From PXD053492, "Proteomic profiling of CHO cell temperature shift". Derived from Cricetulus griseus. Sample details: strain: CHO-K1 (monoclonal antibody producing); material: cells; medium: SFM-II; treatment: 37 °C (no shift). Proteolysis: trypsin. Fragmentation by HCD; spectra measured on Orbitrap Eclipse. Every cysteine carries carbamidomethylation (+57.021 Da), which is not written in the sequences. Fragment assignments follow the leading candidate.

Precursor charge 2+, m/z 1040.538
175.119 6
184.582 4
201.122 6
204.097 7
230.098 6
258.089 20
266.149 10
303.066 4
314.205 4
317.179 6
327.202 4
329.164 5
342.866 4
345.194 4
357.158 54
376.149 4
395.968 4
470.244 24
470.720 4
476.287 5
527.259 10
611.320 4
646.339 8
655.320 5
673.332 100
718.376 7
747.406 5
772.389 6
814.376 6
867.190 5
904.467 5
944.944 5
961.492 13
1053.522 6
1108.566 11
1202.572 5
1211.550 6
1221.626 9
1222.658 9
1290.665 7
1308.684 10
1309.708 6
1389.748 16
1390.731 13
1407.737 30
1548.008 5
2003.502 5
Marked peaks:
| m/z | ion |
|---|---|
| 204.097 | y2 +GQ |
| 317.179 | y3 +L |
| 673.332 | y6 +PCV |
| 772.389 | y7 +V |
| 747.406 | b7 |
| 961.492 | b9 +DV |
| 1108.566 | b10 +F |
| 611.320 | b11 2+ +L |
| 1308.684 | b12 +S |
| 1407.737 | b13 +V |
| 1290.665 | b12-H2O |
| 646.339 | b12-NH3 2+ |
| 1389.748 | b13-H2O |
| 1390.731 | b13-NH3 |
| 201.122 | int. LS |
| 258.089 | int. PC |
| 357.158 | int. VPC |
| 470.244 | int. PCVL |
| 527.259 | int. PCVLG |
Match: GLYGIKDDVFLSVPCVLGQ
Confidence: high
Modifications: only the fixed ones
Chemical formula: C95H150N22O28S
Explained intensity: 70%
Bonds covered: 8 of 18
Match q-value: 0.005
Measured neutral mass: 2079.061 Da
Stretches of unproven order: G1-D7, D8-V9, P14-V16, G18-Q19